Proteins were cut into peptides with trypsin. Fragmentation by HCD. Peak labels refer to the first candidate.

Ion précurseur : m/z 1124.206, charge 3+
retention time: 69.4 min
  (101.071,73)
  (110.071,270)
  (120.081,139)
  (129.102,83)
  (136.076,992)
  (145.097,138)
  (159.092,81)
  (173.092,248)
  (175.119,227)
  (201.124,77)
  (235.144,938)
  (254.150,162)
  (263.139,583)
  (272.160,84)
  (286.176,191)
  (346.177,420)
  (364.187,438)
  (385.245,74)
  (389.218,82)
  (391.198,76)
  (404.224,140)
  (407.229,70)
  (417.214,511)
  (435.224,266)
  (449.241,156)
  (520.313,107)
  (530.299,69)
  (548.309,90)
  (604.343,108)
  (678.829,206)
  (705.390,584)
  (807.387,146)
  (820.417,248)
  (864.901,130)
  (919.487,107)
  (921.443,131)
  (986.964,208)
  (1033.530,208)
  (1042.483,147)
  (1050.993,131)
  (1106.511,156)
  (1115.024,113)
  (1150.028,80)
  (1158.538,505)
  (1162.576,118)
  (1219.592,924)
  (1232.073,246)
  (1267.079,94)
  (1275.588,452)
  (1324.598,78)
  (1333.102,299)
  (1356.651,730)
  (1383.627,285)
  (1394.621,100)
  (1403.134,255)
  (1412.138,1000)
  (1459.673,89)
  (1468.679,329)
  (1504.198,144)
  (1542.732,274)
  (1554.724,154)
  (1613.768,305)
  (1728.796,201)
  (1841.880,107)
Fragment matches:
* 1412.138 = y25^2
* 136.076 = immonium Y
* 235.144 = a2
* 1219.592 = y11
* 1356.651 = y12
* 705.390 = y6
* 263.139 = b2
* 417.214 = b4-H2O
* 1158.538 = y20^2
* 1275.588 = y22^2
* 364.187 = b3
* 346.177 = b3-H2O
* 1468.679 = y26^2
* 1613.768 = y14
* 1333.102 = y23^2
* 1383.627 = y24^2
* 1542.732 = y13
* 110.071 = immonium H
* 435.224 = b4
* 1403.134 = y25-H2O^2
* 820.417 = y7
* 173.092 = int TA
* 1232.073 = y21^2
* 175.119 = y1
* 1033.530 = y9
* 986.964 = y17^2
* 678.829 = y12^2
* 1728.796 = y15
* 286.176 = int TAL
* 254.150 = int VTA-H2O
* 1106.511 = y19-NH3^2
* 1554.724 = y28^2
* 1042.483 = y18-NH3^2
* 807.387 = y14^2
* 1504.198 = y27^2
* 404.224 = y3
* 120.081 = immonium F
* 145.097 = int TA-CO
* 1050.993 = y18^2
* 921.443 = y16^2
* 864.901 = y15^2
* 1162.576 = y10
* 1115.024 = y19^2
* 604.343 = y5
* 1841.880 = y16
* 520.313 = a5
* 919.487 = y8
* 1267.079 = b23-H2O^2
* 548.309 = b5
* 1459.673 = y26-H2O^2
* 272.160 = int VTA
* 159.092 = immonium W
* 1150.028 = y20-NH3^2
* 1324.598 = b24-H2O^2
* 201.124 = int VT
* 385.245 = int VTAL
* 101.071 = immonium Q
* 407.229 = a4
* 530.299 = b5-H2O
Interpretation: YVTALGTDSFSQQMLDAWHGENVDTSLTQR - fairly confident, 90%
Modifications: none | Formula: C145H220N40O51S | Bond coverage: 26 of 29 | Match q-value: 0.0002